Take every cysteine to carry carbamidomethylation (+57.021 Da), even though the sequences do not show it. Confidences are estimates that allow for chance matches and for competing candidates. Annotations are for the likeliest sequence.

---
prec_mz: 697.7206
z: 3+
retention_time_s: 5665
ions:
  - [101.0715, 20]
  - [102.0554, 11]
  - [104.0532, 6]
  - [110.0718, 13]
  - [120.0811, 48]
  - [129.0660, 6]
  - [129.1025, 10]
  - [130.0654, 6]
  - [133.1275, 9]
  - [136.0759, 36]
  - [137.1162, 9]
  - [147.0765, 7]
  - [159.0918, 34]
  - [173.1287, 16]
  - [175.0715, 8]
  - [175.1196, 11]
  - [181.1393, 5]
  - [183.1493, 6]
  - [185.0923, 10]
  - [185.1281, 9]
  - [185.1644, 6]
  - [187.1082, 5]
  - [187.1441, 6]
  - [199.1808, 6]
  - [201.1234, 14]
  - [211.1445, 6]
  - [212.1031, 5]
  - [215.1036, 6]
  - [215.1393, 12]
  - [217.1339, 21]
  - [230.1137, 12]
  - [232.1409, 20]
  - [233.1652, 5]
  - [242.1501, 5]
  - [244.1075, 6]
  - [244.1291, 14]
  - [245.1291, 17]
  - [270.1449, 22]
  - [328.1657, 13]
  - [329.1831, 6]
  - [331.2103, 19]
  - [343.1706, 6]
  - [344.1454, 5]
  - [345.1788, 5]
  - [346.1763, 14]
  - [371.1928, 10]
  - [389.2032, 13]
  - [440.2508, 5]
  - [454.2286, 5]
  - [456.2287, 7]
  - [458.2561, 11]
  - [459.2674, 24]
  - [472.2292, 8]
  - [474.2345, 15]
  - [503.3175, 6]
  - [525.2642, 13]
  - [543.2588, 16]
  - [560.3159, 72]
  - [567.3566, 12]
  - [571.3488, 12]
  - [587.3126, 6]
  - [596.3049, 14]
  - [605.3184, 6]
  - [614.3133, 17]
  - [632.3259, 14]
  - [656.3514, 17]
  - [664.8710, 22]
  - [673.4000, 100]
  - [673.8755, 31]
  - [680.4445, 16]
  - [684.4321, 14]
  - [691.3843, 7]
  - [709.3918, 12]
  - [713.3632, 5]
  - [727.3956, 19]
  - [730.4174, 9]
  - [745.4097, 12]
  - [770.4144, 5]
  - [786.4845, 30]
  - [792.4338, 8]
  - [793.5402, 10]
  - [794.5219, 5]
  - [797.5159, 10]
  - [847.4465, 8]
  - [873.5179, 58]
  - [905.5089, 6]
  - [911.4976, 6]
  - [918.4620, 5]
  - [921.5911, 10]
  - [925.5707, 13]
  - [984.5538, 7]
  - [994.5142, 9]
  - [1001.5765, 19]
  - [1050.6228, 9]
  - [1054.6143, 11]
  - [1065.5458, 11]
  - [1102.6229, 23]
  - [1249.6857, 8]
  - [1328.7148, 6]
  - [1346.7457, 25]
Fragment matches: 175.1196 = y1 +R | 232.1409 = y2 +G | 331.2103 = y3 +V | 459.2674 = y4 +Q | 560.3159 = y5 +T | 673.4000 = y6 +L | 786.4845 = y7 +I | 873.5179 = y8 +S | 1001.5765 = y9 +Q | 1102.6229 = y10 +T | 1249.6857 = y11 +F | 1346.7457 = y12 +P | 673.8755 = y12 2+ | 730.4174 = y13 2+ +L | 175.0715 = b2 +SS | 389.2032 = b4 +LT | 632.3259 = b7 +TAA | 745.4097 = b8 +L | 984.5538 = y9-NH3 | 664.8710 = y12-H2O 2+ | 270.1449 = b3-H2O | 371.1928 = b4-H2O | 614.3133 = b7-H2O | 727.3956 = b8-H2O | 147.0765 = a2 | 173.1287 = internal-SL-CO | 183.1493 = internal-LP-CO | 185.1281 = internal-AL | 187.1441 = internal-LT-CO | 201.1234 = internal-SL | 211.1445 = internal-LP | 212.1031 = internal-TQ-H2O | 215.1393 = internal-LT | 217.1339 = internal-PF-CO | 230.1137 = internal-TQ | 244.1291 = internal-TAA | 245.1291 = internal-PF | 328.1657 = internal-PFT-H2O | 329.1831 = internal-QSI | 345.1788 = internal-TTAA | 346.1763 = internal-PFT | 474.2345 = internal-PFTQ | 101.0715 = imm(Q) | 120.0811 = imm(F)
Interpretation: SSLTTAALPFTQSILTQVGR (prob. 99%)
Modifications: none | Molecular formula: C92H155N25O30 | Calculated monoisotopic mass: 2090.1372 Da | Intensity explained: 62% | Cleavages seen: 15 of 19 | From protein: TBC1 domain family member 25 (TBC1D25, Q3MII6) | Taxon: Homo sapiens | Precursor neutral mass: 2090.140 Da

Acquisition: The sample was prepared from Homo sapiens. Recorded for this sample: extract: whole proteome; method: triplex SILAC (light/medium/heavy), basic reversed-phase fractionation, Q Exactive; silac mix: light DMSO, medium lenalidomide 1 uM, heavy lenalidomide 10 uM; fraction: 07. Proteins were cut into peptides with trypsin. Fragmentation used: HCD.